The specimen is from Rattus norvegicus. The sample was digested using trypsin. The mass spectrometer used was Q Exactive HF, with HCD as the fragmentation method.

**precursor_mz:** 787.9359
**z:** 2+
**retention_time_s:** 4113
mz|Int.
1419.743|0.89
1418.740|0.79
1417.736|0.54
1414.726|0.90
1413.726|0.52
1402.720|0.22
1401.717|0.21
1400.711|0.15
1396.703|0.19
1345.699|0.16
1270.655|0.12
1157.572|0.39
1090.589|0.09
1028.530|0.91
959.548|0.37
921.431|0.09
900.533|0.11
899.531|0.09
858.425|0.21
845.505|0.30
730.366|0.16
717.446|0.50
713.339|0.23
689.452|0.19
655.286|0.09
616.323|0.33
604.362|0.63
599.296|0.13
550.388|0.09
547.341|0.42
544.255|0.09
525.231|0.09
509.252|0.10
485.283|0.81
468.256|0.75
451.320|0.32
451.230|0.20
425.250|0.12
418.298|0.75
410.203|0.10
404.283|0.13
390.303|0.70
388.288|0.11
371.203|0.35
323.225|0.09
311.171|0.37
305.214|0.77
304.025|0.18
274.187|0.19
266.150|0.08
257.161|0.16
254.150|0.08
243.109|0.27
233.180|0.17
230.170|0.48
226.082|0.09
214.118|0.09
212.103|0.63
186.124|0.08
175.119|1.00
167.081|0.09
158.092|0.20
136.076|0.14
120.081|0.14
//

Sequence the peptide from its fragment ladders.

Converting the precursor at m/z 787.9359 (2+) to neutral mass gives 1573.857 Da.

Beginning at water plus a proton (19.018), read the y ions from the C-terminus:
y1 175.119: +156.101 = R
y2 274.187: +99.068 = V
y4 485.283: +211.096 = a gap (could be N + P, in either order)
y5 616.323: +131.040 = M
y6 730.366: +114.043 = N
y7 858.425: +128.059 = Q
y9 1028.530: +170.105 = a gap (could be A + V, or G + L/I, in either order)
y10 1157.572: +129.042 = E
Interval from the last y ion to the full peptide (MH+): 417.29 = L/I with the terminal +304.21

In the b series, reading runs from the N-terminus and begins at a proton (1.007):
b1 418.298: +417.291 = L/I with the terminal +304.21
b2 547.341: +129.043 = E
b3 604.362: +57.021 = G
b4 717.446: +113.084 = L/I
b5 845.505: +128.059 = Q
b6 959.548: +114.043 = N
b7 1090.589: +131.041 = M

These steps get as far as (+304.21)-LEGLQNM<gap 211.096>VR, leaving the gaps open. Any L could be I.

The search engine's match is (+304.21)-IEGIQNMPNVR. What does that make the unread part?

Gap 211.096 -> PN (211.096)
Whole peptide: calculated 1573.857 Da, measured 1573.857.

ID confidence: very strong, 99%
Matched peaks: {"175.119": "y1", "1028.530": "y9", "485.283": "y4", "305.214": "cleaved tag", "468.256": "y4-NH3", "418.298": "b1", "390.303": "a1", "212.103": "int(PN)", "604.362": "b3", "717.446": "b4", "547.341": "b2", "1157.572": "y10", "959.548": "b6", "311.171": "int(PNV)", "371.203": "y3-NH3", "616.323": "y5", "845.505": "b5", "243.109": "int(QN)", "713.339": "y6-NH3", "858.425": "y7", "158.092": "y1-NH3", "274.187": "y2", "689.452": "a4", "730.366": "y6", "257.161": "y2-NH3", "599.296": "y5-NH3", "1090.589": "b7", "214.118": "int(NV)", "186.124": "int(NV-CO)"}